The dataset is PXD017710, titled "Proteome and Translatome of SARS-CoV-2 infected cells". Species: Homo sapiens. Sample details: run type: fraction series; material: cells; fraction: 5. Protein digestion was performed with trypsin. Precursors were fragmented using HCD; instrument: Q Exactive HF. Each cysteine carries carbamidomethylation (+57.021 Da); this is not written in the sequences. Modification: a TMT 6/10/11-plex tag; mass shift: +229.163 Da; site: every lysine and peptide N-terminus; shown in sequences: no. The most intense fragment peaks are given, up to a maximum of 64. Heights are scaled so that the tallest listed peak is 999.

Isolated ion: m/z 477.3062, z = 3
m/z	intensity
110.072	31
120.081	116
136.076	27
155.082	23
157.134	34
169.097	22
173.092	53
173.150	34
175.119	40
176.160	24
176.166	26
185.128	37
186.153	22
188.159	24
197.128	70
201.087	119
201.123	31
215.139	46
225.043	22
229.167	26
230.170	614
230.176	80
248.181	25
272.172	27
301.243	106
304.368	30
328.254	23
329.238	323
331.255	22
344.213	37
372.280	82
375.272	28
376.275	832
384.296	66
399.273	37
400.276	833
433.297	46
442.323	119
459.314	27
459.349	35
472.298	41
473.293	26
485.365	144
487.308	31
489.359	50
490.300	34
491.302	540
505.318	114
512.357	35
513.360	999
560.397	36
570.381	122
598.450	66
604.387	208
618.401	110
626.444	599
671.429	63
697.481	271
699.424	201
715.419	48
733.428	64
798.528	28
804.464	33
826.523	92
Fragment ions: {"y1": 376.275, "y2": 491.302, "y3": 604.387, "y4": 733.428, "y5": 804.464, "y7^3": 344.213, "b1": 329.238, "b2": 400.276, "b3": 513.360, "b4": 626.444, "b5": 697.481, "b6": 826.523, "y2-H2O": 473.293, "y4-H2O": 715.419, "a1": 301.243, "a2": 372.280, "a3": 485.365, "a4": 598.450, "a6": 798.528, "int. AI-CO": 157.134, "int. AE-CO": 173.092, "int. AI": 185.128, "int. AE": 201.087, "tag ion": 230.170}
Rank 1: VAILAELDK (confidence 0.99)
Modified residues: only the fixed ones | Calculated monoisotopic mass: 1428.8958 Da | Share of listed intensity explained: 76% | Bonds covered: 8 of 8 | Source protein: SOSS complex subunit C (INIP, Q9NRY2) | Protein positions: 16-24 | Neutral mass: 1428.897 Da | Order not shown by the fragments: none